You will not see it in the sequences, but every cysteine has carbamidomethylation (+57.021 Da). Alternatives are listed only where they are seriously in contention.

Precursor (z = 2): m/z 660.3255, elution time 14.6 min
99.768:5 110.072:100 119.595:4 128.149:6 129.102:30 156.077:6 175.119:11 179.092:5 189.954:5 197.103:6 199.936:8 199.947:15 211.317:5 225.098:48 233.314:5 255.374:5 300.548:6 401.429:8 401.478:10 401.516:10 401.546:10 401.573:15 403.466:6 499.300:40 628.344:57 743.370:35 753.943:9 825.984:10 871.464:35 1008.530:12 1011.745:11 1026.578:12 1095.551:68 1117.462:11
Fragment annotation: y1 = 175.119; y4 = 499.300; y5 = 628.344; y6 = 743.370; y7 = 871.464; y8 = 1008.530; y9 = 1095.551; b2 = 225.098; a2 = 197.103; immonium H = 110.072
Candidate: HSSHKDEPINR
Chance of being right: 99%
Alternative assignments: none close
Theoretical neutral mass: 1318.6378 Da
Share of listed intensity explained: 66%
Bonds covered: 7 of 10
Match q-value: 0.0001
Precursor neutral mass: 1318.636 Da
Order not shown by the fragments: H1-S2, P8-N10

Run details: The specimen is from Schistosoma mansoni. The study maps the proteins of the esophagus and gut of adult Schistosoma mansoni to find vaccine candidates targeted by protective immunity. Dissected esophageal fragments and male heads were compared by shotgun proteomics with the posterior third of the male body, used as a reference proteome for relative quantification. The proteins were cleaved with trypsin.